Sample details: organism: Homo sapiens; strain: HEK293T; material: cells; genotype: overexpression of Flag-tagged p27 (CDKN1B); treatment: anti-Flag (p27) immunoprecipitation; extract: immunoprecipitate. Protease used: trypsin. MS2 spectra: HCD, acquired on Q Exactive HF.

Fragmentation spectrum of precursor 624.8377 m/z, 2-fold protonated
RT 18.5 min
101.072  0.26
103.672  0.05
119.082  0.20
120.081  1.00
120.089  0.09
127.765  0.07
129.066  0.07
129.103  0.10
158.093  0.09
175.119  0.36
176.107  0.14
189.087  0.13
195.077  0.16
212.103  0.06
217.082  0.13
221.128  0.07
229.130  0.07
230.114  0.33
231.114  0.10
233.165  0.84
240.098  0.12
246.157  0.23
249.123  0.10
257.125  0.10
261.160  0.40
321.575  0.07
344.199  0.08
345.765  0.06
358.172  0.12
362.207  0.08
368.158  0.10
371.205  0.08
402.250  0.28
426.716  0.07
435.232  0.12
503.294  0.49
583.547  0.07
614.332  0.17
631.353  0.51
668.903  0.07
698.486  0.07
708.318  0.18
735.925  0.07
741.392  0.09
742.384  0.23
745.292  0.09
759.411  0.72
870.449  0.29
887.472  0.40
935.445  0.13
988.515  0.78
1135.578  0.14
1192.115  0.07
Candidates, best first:
1. IFTQQQTGVAR [99%]
Modified residues: none | Molecular formula: C54H89N17O17 | Matched intensity: 79% | Bond coverage: 9 of 10 | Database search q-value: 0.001
Labelled peaks: 120.08 is imm F, 233.17 is a2, 988.52 is y9, 759.41 is y7, 631.35 is y6, 503.29 is y5, 887.47 is y8, 261.16 is b2, 175.12 is y1, 230.11 is int TQ, 870.45 is y8-NH3, 402.25 is y4, 101.07 is imm Q, 246.16 is y2, 742.38 is y7-NH3, 614.33 is y6-NH3, 1135.58 is y10, 435.23 is y8-H2O^2, 358.17 is int TQQ, 249.12 is int FT, 231.11 is int FT-H2O, 257.13 is int QQ, 158.09 is y1-NH3, 741.39 is y7-H2O, 371.21 is y7-H2O^2, 362.21 is b3, 344.20 is b3-H2O, 221.13 is int FT-CO, 229.13 is y2-NH3, 212.10 is int TQ-H2O